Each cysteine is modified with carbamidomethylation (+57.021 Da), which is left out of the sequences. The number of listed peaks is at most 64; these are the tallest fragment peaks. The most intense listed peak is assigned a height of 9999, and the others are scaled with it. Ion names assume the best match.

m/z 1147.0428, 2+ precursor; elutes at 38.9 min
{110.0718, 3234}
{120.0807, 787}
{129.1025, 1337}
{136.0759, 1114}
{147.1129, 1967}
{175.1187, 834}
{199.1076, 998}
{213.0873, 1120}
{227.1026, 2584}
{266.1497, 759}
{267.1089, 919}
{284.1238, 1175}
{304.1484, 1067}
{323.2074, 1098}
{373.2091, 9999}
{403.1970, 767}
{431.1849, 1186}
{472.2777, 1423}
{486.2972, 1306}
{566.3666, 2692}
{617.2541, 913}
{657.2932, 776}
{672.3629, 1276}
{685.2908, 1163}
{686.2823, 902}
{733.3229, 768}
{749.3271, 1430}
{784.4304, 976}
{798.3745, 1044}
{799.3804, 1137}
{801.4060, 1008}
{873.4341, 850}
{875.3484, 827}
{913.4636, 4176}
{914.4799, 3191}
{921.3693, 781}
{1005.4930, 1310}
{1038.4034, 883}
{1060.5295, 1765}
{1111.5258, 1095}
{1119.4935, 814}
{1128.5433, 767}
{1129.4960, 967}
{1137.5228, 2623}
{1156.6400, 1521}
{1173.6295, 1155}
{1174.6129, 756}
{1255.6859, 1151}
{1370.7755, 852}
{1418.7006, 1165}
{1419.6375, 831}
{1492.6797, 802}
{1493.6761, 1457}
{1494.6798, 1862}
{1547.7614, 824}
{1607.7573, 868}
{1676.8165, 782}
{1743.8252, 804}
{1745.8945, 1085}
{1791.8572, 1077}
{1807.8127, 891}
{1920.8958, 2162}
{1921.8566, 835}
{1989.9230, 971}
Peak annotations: {"147.1129": "y1", "373.2091": "y3", "486.2972": "y4", "672.3629": "y6", "801.4060": "y7", "914.4799": "y8", "1156.6400": "y10", "1255.6859": "y11", "1676.8165": "y14", "1791.8572": "y15", "1005.4930": "y17^2", "1111.5258": "y19^2", "284.1238": "b3", "431.1849": "b4", "617.2541": "b6", "875.3484": "b8", "1038.4034": "b9", "1492.6797": "b13", "1807.8127": "b16", "1920.8958": "b17", "129.1025": "y1-18", "403.1970": "a4", "199.1076": "internal PE-28", "213.0873": "internal PD", "227.1026": "internal PE", "120.0807": "immonium F", "136.0759": "immonium Y"}
Peptide call: APDFADEEYVNKLEGEIPEK
ID confidence: secure, 99%
Other contenders: none in contention
Chemical formula: C102H153N23O37 | Theoretical neutral mass: 2292.0798 Da | Precursor error: -3.8 ppm | Share of listed intensity explained: 48% | Backbone bonds with an ion: 14 of 19 | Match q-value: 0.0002 | Protein match: Glycerol-1-phosphate phosphohydrolase 1 (GPP1, P41277) | Location: 66-85 | Taxon: Saccharomyces cerevisiae | Observed mass: 2292.071 Da | Stretches of unproven order: P2-D3, N11-K12, G15-E16, P18-E19

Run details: Taxon: Saccharomyces cerevisiae. Proteins were cut into peptides with trypsin. The spectra come from Q Exactive HF, and fragmentation was by HCD.